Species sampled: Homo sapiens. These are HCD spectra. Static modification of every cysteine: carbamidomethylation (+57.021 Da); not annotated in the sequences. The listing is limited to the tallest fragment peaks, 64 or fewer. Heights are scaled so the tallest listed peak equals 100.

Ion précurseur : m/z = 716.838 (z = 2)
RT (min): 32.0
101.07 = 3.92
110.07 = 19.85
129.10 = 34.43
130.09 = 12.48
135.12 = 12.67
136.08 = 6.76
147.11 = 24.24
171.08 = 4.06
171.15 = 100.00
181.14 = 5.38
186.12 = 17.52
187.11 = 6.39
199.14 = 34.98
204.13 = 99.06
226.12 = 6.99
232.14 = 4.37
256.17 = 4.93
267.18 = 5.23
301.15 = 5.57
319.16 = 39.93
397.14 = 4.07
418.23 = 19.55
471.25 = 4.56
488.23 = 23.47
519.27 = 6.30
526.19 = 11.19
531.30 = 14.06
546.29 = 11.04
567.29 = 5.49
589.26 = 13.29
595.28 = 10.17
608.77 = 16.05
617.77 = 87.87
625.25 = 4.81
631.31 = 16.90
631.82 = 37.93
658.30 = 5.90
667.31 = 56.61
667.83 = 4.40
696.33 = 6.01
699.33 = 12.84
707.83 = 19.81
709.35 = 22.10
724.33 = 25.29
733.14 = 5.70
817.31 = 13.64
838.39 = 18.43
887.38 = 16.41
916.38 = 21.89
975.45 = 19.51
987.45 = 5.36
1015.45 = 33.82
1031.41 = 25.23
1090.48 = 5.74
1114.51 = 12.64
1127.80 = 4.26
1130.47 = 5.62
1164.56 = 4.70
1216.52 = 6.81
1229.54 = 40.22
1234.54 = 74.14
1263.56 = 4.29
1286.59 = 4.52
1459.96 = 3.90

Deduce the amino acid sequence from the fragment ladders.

Since the precursor at m/z 716.838 has charge 2+, its neutral mass is 1431.661 Da.

Series: y; read from: C-terminus; start: water plus a proton (19.018):
y1 147.11: +128.09 = K
y2 204.13: +57.02 = G
y3 319.16: +115.03 = tentatively D
y4 418.23: +99.07 = V
y5 546.29: +128.06 = Q
y6 709.35: +163.06 = Y
y7 838.39: +129.04 = E
y8 975.45: +137.06 = H
y9 1090.48: +115.03 = D
y11 1234.54: +144.06 = a mass that would fit G + S
Gap between the last y ion and the whole peptide (MH+): 198.13 = tentatively V + V

b ladder, read from the N-terminal end, beginning with a proton (1.007):
b2 199.14: +198.13 = tentatively V + V
b3 256.17: +57.03 = G
b? 595.28: +339.11 = a gap of unknown composition
b? 724.33: +129.05 = E
b? 887.38: +163.05 = Y
b? 1015.45: +128.07 = Q
b? 1114.51: +99.06 = V
b? 1229.54: +115.03 = tentatively D
Last b ion to MH+ minus water: 185.12 = a mass that would fit G + K

Joining the ladders at b 256.17 and y 1090.48: 87.03 = S

Partial sequence: [gap 198.13]GSDHEYQV[gap 115.03]GK.

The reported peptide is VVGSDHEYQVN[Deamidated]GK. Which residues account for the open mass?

VV weighs 198.137, for the gap of 198.13.
N[Deamidated] weighs 115.027, for the gap of 115.03.
Its calculated mass is 1431.663 Da, and the precursor gives 1431.661.

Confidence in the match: 99%
Identified fragments:
mz,ion
101.07,immonium Q
110.07,immonium H
129.10,y1-H2O
130.09,y1-NH3
136.08,immonium Y
147.11,y1
171.15,a2
186.12,y2-H2O
187.11,y2-NH3
199.14,b2
204.13,y2
256.17,b3
301.15,y3-H2O
319.16,y3
418.23,y4
488.23,y8++
546.29,y5
567.29,a6
589.26,y10++
595.28,b6
608.77,y11-H2O++
617.77,y11++
658.30,y12-H2O++
667.31,y12++
696.33,a7
707.83,parent-H2O++
709.35,y6
724.33,b7
838.39,y7
887.38,b8
975.45,y8
987.45,a9
1015.45,b9
1090.48,y9
1114.51,b10
1216.52,y11-H2O
1229.54,b11
1234.54,y11